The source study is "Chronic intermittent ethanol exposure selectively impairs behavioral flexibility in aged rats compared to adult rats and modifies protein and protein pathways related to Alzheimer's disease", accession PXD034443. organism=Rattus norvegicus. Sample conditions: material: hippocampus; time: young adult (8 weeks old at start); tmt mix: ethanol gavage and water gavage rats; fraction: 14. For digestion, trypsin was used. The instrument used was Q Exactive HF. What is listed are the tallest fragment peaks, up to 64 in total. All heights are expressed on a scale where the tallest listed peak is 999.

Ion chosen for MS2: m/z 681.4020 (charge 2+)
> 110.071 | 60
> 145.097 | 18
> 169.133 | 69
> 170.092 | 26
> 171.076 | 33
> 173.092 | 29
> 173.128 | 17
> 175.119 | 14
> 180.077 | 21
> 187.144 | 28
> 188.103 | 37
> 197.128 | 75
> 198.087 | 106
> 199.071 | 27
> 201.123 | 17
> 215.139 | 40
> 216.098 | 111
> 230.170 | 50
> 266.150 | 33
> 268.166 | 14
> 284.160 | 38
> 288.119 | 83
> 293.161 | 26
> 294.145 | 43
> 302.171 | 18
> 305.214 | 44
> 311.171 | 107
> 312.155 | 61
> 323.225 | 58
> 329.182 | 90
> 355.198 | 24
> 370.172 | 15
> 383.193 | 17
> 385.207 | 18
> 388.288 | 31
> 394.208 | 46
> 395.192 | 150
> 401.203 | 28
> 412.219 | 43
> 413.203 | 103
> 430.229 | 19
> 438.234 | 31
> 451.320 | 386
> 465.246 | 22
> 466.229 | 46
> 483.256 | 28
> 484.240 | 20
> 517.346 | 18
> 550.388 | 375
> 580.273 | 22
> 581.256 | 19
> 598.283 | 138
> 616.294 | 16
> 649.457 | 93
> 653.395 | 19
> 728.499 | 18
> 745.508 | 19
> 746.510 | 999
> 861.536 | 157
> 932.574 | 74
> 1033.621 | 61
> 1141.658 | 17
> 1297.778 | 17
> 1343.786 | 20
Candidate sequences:
1) QSLTADPVVK[TMTpro], probability 99%
Mods: a TMTpro tag on K10
Formula: C54[13C]7H105N13[15N]2O19
Intensity explained: 80%
Protein: Heat shock 70 kDa protein 4 (Hspa4, O88600)
Species: Rattus norvegicus
Neutral mass: 1360.789 Da
Order not fixed by the main ion series: Q1-S2
Fragment ions: {"int. TA-28": 145.10, "int. PV-28": 169.13, "int. TA": 173.09, "int. SL-28": 173.13, "int. LT-28": 187.14, "a2": 188.10, "int. PV": 197.13, "b2-18": 198.09, "b2-17": 199.07, "int. SL": 201.12, "int. LT": 215.14, "b2": 216.10, "int. SLT-18": 284.16, "int. TAD": 288.12, "int. SLT": 302.17, "intact tag": 305.21, "b3-18": 311.17, "b3-17": 312.16, "b3": 329.18, "int. ADPV": 383.19, "int. LTAD": 401.20, "b4-18": 412.22, "b4-17": 413.20, "b4": 430.23, "y1": 451.32, "b5-18": 483.26, "b5-17": 484.24, "y2": 550.39, "b6-18": 598.28, "b6": 616.29, "y3": 649.46, "y4-18": 728.50, "y4": 746.51, "y5": 861.54, "y6": 932.57, "y7": 1033.62}